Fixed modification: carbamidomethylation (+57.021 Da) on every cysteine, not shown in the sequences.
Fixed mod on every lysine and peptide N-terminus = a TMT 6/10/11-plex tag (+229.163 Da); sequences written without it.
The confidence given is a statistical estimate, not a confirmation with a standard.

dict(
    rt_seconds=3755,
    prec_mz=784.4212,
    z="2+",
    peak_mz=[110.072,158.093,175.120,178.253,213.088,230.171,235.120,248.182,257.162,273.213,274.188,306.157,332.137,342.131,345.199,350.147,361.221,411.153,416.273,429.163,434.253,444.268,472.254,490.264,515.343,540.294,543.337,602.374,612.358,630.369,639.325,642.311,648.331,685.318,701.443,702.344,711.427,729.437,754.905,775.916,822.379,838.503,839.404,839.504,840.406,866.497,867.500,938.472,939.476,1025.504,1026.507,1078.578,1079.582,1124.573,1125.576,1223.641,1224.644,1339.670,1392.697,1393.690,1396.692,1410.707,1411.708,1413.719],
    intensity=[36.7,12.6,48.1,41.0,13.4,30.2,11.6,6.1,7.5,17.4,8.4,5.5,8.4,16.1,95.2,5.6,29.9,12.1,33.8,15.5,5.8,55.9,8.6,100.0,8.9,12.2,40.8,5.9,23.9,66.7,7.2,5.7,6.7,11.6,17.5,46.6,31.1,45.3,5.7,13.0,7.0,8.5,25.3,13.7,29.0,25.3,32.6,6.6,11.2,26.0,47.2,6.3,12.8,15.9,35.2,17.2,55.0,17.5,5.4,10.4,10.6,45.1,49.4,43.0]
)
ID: DVVSVHPDESVR
Estimated confidence: high
Modifications: only the fixed ones; Formula: C64[13C]4H111N18[15N]O23; Calculated monoisotopic mass: 1566.8205 Da; Explained intensity: 63%; Bonds covered: 10 of 11; Protein match: Putative signal transduction protein with CBS domains (Dhaf_2578, B8FV96); Location: 75-86; Order not fixed by the main ion series: P7-D8
Peak labels: 110.072 [imm(H)]; 158.093 [y1-17]; 175.120 [y1]; 213.088 [internal PD]; 230.171 [tag ion]; 235.120 [internal HP]; 257.162 [y2-17]; 274.188 [y2]; 342.131 [internal PDE]; 345.199 [b1]; 350.147 [internal HPD]; 361.221 [y3]; 416.273 [a2]; 429.163 [internal PDES]; 444.268 [b2]; 472.254 [y4-18]; 490.264 [y4]; 515.343 [a3]; 543.337 [b3]; 602.374 [a4]; 612.358 [b4-18]; 630.369 [b4]; 685.318 [y6-17]; 701.443 [a5]; 702.344 [y6]; 711.427 [b5-18]; 729.437 [b5]; 822.379 [y7-17]; 838.503 [a6]; 839.404 [y7]; 866.497 [b6]; 938.472 [y8]; 1025.504 [y9]; 1078.578 [b8]; 1124.573 [y10]; 1223.641 [y11]

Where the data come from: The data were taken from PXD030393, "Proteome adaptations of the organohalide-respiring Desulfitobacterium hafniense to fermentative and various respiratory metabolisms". Derived from Desulfitobacterium hafniense DCB-2. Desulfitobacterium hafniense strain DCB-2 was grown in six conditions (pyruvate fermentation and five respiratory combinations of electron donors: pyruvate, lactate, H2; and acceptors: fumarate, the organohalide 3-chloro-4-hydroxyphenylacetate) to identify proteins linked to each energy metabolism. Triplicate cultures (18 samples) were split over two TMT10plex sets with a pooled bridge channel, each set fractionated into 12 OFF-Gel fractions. Digestion enzyme: trypsin. Mass spectrometer Orbitrap Fusion Lumos, fragmentation HCD.